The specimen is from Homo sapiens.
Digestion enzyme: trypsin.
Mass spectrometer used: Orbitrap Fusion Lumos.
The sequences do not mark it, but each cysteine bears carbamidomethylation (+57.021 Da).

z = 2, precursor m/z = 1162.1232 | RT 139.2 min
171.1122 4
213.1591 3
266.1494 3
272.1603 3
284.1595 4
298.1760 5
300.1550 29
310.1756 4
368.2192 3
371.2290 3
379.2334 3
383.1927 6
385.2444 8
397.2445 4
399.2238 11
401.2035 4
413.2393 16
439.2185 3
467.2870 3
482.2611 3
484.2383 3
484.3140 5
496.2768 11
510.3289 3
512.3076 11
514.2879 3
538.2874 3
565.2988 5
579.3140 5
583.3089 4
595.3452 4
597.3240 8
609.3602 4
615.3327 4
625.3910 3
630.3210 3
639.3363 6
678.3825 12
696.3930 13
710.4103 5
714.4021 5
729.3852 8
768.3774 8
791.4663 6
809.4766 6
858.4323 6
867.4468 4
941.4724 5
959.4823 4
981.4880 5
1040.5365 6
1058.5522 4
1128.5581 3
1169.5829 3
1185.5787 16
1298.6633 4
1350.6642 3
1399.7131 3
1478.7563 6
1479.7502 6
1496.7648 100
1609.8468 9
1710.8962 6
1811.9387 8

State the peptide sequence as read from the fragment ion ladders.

The precursor m/z of 1162.1232 at charge 2+ translates to a neutral mass of 2322.232 Da.

y series, read from the C-terminus, starting from water plus a proton (19.018):
y2 310.1756: +291.1578 = possibly K + Y (order not shown)
y3 439.2185: +129.0429 = E
y4 538.2874: +99.0689 = V
y5 639.3363: +101.0489 = T
y6 768.3774: +129.0411 = E
y7 867.4468: +99.0694 = V
y8 981.4880: +114.0412 = N
y9 1128.5581: +147.0701 = F
y10 1185.5787: +57.0206 = G
y11 1298.6633: +113.0846 = L/I
y12 1399.7131: +101.0498 = T
y13 1496.7648: +97.0517 = P
y14 1609.8468: +113.0820 = L/I
y15 1710.8962: +101.0494 = T
y16 1811.9387: +101.0425 = T
From the final y ion to the full peptide (MH+): 511.30 = residues not identified by this step

b ladder, read from the N-terminal end, beginning with a proton (1.007):
b2 171.1122: +170.1049 = possibly A + V, or G + L/I (order not shown)
b3 300.1550: +129.0428 = E
b4 413.2393: +113.0843 = L/I
b5 512.3076: +99.0683 = V
b7 714.4021: +202.0945 = possibly A + M, or T + T (order not shown)

Putting the steps together: [170.1049]ELVTTLPTLGFNVETVE[291.1578]. This is not a full sequence. Read L as L or I.

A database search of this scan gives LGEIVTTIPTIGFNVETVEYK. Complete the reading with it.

170.1049 Da is LG, whose residues add up to 170.106.
291.1578 Da is YK, whose residues add up to 291.158.
Whole peptide: calculated 2322.236 Da, measured 2322.232.

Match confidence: confident
Assignments: 1496.76 (y13), 300.16 (b3), 1185.58 (y10), 413.24 (b4), 696.39 (b7-H2O), 399.22 (internal GEIV), 512.31 (b5), 1609.85 (y14), 1811.94 (y16), 768.38 (y6), 385.24 (a4), 1479.75 (y13-H2O 13C), 639.34 (y5), 1478.76 (y13-H2O), 1710.90 (y15), 809.48 (b8-H2O), 981.49 (y8), 714.40 (b7), 484.31 (a5), 595.35 (b6-H2O), 171.11 (b2), 310.18 (y2), 867.45 (y7), 1298.66 (y11), 538.29 (y4), 272.16 (a3), 1128.56 (y9), 213.16 (internal IV), 439.22 (y3), 630.32 (internal PTIGFN), 1399.71 (y12)